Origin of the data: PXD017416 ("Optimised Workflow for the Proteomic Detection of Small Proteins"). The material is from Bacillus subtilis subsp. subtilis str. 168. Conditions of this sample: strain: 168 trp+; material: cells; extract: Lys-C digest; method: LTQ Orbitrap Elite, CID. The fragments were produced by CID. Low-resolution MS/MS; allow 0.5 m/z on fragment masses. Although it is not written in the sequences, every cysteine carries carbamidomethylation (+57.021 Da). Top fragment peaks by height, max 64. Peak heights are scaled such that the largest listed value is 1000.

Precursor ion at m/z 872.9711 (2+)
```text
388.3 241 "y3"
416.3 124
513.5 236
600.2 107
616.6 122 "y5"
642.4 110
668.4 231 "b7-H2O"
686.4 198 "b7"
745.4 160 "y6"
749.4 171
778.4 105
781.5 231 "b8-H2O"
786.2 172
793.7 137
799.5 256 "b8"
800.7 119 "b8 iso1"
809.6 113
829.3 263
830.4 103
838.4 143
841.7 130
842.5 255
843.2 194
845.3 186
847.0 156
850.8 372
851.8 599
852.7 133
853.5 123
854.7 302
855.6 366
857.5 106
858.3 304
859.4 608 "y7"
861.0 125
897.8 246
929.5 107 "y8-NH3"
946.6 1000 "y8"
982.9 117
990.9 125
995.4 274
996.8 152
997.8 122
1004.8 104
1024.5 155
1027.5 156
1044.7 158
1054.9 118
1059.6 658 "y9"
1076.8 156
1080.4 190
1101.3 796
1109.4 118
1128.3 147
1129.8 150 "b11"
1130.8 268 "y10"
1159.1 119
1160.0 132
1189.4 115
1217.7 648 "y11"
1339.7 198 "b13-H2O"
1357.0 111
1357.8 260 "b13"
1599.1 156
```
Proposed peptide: TLEALSALSNEDILQK - 99%
Molecular formula: C75H129N19O28; Share of listed intensity explained: 38%; Protein match: Uncharacterized protein YqgN (yqgN, P54491); Location: 9-24; Species: Bacillus subtilis; Observed mass: 1743.928 Da